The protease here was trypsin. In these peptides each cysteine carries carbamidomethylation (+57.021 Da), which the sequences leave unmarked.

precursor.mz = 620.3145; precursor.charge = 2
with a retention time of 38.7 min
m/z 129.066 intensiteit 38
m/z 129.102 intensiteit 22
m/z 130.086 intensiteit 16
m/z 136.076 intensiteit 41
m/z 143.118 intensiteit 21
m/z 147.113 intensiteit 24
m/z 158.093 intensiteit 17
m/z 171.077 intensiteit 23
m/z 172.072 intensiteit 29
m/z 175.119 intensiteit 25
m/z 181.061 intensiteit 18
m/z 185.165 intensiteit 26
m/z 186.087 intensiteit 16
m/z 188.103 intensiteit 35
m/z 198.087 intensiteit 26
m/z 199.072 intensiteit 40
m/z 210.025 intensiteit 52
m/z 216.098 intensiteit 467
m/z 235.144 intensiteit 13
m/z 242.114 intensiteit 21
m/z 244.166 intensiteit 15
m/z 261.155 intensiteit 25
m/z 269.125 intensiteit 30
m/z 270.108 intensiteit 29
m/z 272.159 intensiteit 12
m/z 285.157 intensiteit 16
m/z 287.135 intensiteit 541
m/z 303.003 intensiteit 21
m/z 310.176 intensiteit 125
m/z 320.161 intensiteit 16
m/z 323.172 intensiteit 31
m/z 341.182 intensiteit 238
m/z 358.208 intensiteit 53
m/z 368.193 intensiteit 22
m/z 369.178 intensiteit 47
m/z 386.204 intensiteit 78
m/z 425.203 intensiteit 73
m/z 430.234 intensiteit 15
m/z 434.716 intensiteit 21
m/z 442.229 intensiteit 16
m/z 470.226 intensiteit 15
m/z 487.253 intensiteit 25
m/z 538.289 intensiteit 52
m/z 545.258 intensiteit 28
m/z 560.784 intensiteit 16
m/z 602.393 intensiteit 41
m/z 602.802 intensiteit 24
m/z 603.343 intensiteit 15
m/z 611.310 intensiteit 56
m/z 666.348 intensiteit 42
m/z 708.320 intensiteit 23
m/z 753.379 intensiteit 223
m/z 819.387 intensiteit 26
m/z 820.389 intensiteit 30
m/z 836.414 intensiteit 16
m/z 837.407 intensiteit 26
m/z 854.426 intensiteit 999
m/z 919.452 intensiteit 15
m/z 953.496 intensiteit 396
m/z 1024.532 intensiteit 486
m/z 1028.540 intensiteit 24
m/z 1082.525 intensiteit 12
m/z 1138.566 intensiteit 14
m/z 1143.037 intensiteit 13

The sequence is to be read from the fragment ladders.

In neutral form, the 2+ precursor at m/z 620.3145 has a mass of 1238.614 Da.

y ladder, read from the C-terminal end, beginning with water plus a proton (19.018):
y1 147.113: +128.095 = K
y2 310.176: +163.063 = Y
y3 425.203: +115.027 = D
y4 538.289: +113.086 = L/I
y5 666.348: +128.059 = Q
y6 753.379: +87.031 = S
y7 854.426: +101.047 = T
y8 953.496: +99.070 = V
y9 1024.532: +71.036 = A
y10 1138.566: +114.034 = N
From the last y ion up to MH+: 101.06 = T

b series, reading in from the N-terminus, initial value a proton (1.007):
b2 216.098: +215.091 = maybe N + T, or Q + S; order not shown
b3 287.135: +71.037 = A
b4 386.204: +99.069 = V
b5 487.253: +101.049 = T

The match is the peptide TNAVTSQLDYK. Its calculated mass is 1238.614 Da. Telling L from I takes more than these masses.

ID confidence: 0.99
Identified fragments: 129.10 -> y1-H2O; 130.09 -> y1-NH3; 136.08 -> immonium Y; 147.11 -> y1; 158.09 -> int(NA-CO); 186.09 -> int(NA); 188.10 -> a2; 198.09 -> b2-H2O; 199.07 -> b2-NH3; 216.10 -> b2; 269.13 -> b3-H2O; 270.11 -> b3-NH3; 272.16 -> int(AVT); 285.16 -> int(NAV); 287.14 -> b3; 310.18 -> y2; 358.21 -> a4; 368.19 -> b4-H2O; 369.18 -> b4-NH3; 386.20 -> b4; 425.20 -> y3; 470.23 -> b5-NH3; 487.25 -> b5; 538.29 -> y4; 560.78 -> y10-H2O^2; 611.31 -> p-H2O^2; 666.35 -> y5; 753.38 -> y6; 836.41 -> y7-H2O; 837.41 -> y7-NH3; 854.43 -> y7; 953.50 -> y8; 1024.53 -> y9; 1138.57 -> y10